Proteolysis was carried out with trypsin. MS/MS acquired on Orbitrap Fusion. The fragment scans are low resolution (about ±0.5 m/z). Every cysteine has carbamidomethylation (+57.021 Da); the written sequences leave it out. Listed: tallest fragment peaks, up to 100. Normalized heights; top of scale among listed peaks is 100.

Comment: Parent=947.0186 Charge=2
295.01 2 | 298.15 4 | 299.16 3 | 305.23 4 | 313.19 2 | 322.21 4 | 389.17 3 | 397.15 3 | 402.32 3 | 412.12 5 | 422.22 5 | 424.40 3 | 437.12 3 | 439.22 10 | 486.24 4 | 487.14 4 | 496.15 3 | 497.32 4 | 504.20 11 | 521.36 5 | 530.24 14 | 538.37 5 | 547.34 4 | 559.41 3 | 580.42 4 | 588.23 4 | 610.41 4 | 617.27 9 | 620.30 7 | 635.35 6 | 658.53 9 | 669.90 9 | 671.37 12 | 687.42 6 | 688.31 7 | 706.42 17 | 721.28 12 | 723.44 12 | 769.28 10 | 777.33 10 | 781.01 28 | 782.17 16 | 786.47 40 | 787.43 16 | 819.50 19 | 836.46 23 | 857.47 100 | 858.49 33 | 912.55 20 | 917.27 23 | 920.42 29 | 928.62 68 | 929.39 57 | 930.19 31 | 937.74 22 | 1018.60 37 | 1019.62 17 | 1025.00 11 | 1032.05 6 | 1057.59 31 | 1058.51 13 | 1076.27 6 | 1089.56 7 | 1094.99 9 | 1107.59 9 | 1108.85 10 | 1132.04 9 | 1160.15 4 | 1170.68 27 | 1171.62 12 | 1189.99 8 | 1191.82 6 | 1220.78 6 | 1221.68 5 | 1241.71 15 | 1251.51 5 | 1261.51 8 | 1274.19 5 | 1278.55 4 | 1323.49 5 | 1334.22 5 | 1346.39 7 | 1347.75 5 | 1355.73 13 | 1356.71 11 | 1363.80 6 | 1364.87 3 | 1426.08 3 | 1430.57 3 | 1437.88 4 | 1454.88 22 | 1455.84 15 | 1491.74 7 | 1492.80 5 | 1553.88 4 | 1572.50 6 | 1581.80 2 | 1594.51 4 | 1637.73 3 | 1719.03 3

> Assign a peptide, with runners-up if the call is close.
NPQVVNAITVAQQQVQR (99%)

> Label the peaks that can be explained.
mz,ion
402.32,y3
530.24,y4
658.53,y5
786.47,y6
857.47,y7
1057.59,y9
1170.68,y10
1241.71,y11
1355.73,y12
1454.88,y13
1553.88,y14
439.22,b4
538.37,b5
723.44,b7
836.46,b8
1107.59,b11
1363.80,b13
1491.74,b14
1719.03,b16
1437.88,y13-NH3
322.21,b3-H2O
422.22,b4-NH3
521.36,b5-NH3
635.35,b6-NH3
706.42,b7-NH3
819.50,b8-NH3
920.42,b9-NH3
1018.60,b10-H2O
1089.56,b11-H2O
787.43,y6 isotope
858.49,y7 isotope
1058.51,y9 isotope
1171.62,y10 isotope
1356.71,y12 isotope
1364.87,b13 isotope
1455.84,y13 isotope
1492.80,b14 isotope

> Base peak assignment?
m/z 857.47 corresponds to y7, i.e. the last 7 residues (AQQQVQR), charge 1+.

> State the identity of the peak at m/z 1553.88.
Ion: y14. m/z: 1553.88. Corresponds to the last 14 residues (VVNAITVAQQQVQR), charge 1+.